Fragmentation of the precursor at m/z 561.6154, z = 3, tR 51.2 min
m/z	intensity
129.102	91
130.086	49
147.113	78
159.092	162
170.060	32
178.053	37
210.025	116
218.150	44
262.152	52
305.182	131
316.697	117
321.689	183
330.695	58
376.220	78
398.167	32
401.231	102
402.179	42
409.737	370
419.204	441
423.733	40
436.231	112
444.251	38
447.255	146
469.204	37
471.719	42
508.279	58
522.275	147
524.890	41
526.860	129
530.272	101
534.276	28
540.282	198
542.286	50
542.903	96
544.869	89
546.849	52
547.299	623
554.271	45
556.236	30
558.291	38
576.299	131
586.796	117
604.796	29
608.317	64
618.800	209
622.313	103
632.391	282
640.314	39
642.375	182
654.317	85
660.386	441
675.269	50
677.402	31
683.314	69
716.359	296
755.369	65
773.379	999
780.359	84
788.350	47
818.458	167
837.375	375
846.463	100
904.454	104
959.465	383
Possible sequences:
  RFDKLWGGM(+15.99)EAASAK (0.99)
PTMs: oxidation on M9
Calculated monoisotopic mass: 1681.8246 Da
Precursor mass error: -0.2 ppm
Matched intensity: 69%
Cleavages seen: 11 of 14
Species: Chlamydomonas reinhardtii
Residues whose order the peaks leave open: R1-D3, G8-M9
Marked peaks: 129.10 -> y1-H2O, 130.09 -> y1-NH3, 147.11 -> y1, 159.09 -> W immonium, 218.15 -> y2, 305.18 -> y3, 321.69 -> b5-H2O 2+, 330.70 -> b5 2+, 376.22 -> y4, 402.18 -> b3-NH3, 419.20 -> b3, 423.73 -> b6 2+, 447.26 -> y5, 530.27 -> b4-NH3, 540.28 -> precursor-CH4SO 3+, 547.30 -> b4, 554.27 -> b9 2+, 558.29 -> y6-H2O, 576.30 -> y6, 618.80 -> b10 2+, 632.39 -> a5, 642.38 -> b5-H2O, 654.32 -> b11 2+, 660.39 -> b5, 716.36 -> y8-CH4SO, 773.38 -> y9-CH4SO, 780.36 -> y8, 837.38 -> y9, 846.46 -> b6, 959.47 -> y10-CH4SO

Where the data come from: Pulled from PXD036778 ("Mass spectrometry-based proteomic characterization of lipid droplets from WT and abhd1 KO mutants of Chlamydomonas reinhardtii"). The origin of the sample is Chlamydomonas reinhardtii. Sample details: material: isolated lipid droplets; treatment: nitrogen starvation; genotype: abhd1-2 knockout. Proteolysis: trypsin. What were the spectra measured on? Q Exactive HF.